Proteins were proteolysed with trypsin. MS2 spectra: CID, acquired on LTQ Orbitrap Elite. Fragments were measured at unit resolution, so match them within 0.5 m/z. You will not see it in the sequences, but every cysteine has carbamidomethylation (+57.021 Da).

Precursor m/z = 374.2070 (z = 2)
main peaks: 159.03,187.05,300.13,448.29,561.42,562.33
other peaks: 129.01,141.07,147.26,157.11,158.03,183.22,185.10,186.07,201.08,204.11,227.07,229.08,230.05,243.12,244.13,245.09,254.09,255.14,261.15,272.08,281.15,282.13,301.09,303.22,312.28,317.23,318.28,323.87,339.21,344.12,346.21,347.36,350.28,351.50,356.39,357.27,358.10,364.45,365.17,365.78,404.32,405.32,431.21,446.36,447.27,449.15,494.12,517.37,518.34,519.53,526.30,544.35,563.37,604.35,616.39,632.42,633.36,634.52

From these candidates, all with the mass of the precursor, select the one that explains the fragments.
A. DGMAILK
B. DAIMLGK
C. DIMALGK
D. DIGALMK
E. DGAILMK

Best fit: B
Per candidate, the matched b and y ions number 2 for A, 11 for B, 8 for C, 5 for D and 4 for E.

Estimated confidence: 99%
Peaks accounted for: 147.26 -> y1; 159.03 -> a2; 187.05 -> b2; 204.11 -> y2; 272.08 -> a3; 281.15 -> y5²⁺; 282.13 -> b3-H2O; 300.13 -> b3; 317.23 -> y3; 365.17 -> precursor-H2O²⁺; 448.29 -> y4; 449.15 -> y4 M+1; 526.30 -> b5-H2O; 561.42 -> y5; 562.33 -> y5 M+1; 632.42 -> y6